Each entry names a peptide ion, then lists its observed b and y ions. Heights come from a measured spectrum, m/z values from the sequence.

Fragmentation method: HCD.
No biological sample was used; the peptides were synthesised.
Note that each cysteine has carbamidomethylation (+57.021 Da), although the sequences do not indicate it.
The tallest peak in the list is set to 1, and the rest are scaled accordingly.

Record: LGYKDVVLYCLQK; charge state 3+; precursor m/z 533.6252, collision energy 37
147.113: 0.16 = y1
171.113: 0.08 = b2
274.647: 0.01 = y4++
275.171: 0.28 = y2
289.153: 0.03 = b5++
334.176: 0.06 = b3
338.687: 0.01 = b6++
356.178: 0.05 = y5++
388.255: 0.37 = y3
462.271: 0.11 = b4
548.286: 0.74 = y4
577.298: 0.37 = b5
633.350: 0.01 = y10++
676.366: 0.91 = b6
711.349: 1.00 = y5
775.435: 0.54 = b7
824.433: 0.56 = y6
888.519: 0.10 = b8
923.502: 0.06 = y7
1022.570: 0.02 = y8
1137.597: 0.04 = y9

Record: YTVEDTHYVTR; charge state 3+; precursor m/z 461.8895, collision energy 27
175.119: 0.14 = y1
265.118: 0.15 = b2
276.167: 0.09 = y2
338.182: 0.08 = y5++
375.235: 0.11 = y3
388.706: 0.20 = y6++
446.220: 0.18 = y7++
510.741: 0.48 = y8++
538.298: 0.30 = y4
560.275: 1.00 = y9++
610.799: 0.59 = y10++
675.357: 0.13 = y5
776.405: 0.12 = y6
891.432: 0.21 = y7
1020.474: 0.26 = y8

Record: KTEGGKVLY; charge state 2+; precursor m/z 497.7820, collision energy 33
182.081: 1.00 = y1
230.150: 0.21 = b2
295.165: 0.86 = y2
301.169: 0.05 = b6++
350.703: 0.24 = b7++
359.193: 0.11 = b3
407.245: 0.71 = b8++
473.235: 0.54 = b5
522.329: 0.07 = y4
579.350: 0.06 = y5
601.330: 0.82 = b6
636.372: 0.25 = y6
700.399: 0.65 = b7
765.414: 0.38 = y7
813.483: 0.24 = b8
866.462: 0.52 = y8

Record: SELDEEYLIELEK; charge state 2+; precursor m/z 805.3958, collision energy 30
147.113: 0.14 = y1
217.082: 1.00 = b2
276.155: 0.10 = y2
330.166: 0.14 = b3
389.239: 0.19 = y3
445.193: 0.12 = b4
518.282: 0.43 = y4
574.235: 0.05 = b5
631.366: 0.24 = y5
703.278: 0.03 = b6
744.450: 0.29 = y6
907.513: 0.42 = y7
979.425: 0.04 = b8
1036.556: 0.28 = y8
1165.599: 0.29 = y9
1280.626: 0.49 = y10
1393.710: 0.24 = y11

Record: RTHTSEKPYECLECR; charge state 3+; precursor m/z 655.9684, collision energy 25
175.119: 0.11 = y1
335.150: 0.27 = y2
356.672: 0.07 = b6++
395.215: 0.12 = b3
420.720: 0.45 = b7++
464.192: 0.12 = y3
469.246: 0.19 = b8++
550.778: 0.12 = b9++
563.736: 1.00 = y8++
577.276: 0.10 = y4
615.299: 0.21 = b10++
627.784: 0.11 = y9++
695.314: 0.16 = b11++
712.337: 0.38 = b6
737.307: 0.32 = y5
786.345: 0.08 = y12++
816.378: 0.25 = b13++
840.432: 0.59 = b7
866.349: 0.33 = y6
905.398: 0.09 = y14++
1029.413: 0.23 = y7
1126.466: 0.53 = y8